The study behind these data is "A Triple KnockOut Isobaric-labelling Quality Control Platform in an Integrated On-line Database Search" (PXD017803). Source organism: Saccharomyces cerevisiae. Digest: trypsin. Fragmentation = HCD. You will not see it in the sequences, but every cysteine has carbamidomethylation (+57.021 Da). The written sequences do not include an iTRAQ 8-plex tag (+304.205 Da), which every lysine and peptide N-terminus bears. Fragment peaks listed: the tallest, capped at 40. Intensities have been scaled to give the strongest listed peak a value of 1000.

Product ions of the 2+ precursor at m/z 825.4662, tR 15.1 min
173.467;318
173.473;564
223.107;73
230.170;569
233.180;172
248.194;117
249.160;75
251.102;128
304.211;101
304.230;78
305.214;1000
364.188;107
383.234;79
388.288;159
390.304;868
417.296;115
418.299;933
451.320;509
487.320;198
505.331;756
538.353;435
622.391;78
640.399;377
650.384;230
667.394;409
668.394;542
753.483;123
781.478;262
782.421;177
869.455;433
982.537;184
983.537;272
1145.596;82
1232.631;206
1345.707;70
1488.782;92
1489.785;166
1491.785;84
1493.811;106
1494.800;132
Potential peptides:
#1 ISYISDESK (99%)
Theoretical neutral mass: 1648.9133 Da | Precursor mass error: +2.7 ppm | Intensity explained: 73% | Bonds covered: 8 of 8 | Protein: Transaldolase (TAL1, P15019) | Residues: 288-296 | Taxon: Saccharomyces cerevisiae | Neutral mass: 1648.918 Da | Order not fixed by the main ion series: none
Peak assignments: SY-CO internal at 223.107, SY internal at 251.102, whole tag at 305.214, SYI internal at 364.188, a1 at 390.304, b1 at 418.299, y1 at 451.320, b2-H2O at 487.320, b2 at 505.331, y2 at 538.353, a3 at 640.399, b3-H2O at 650.384, y3 at 667.394, b3 at 668.394, a4 at 753.483, b4 at 781.478, y4 at 782.421, y5 at 869.455, y6 at 982.537, b6 at 983.537, y7 at 1145.596, y8 at 1232.631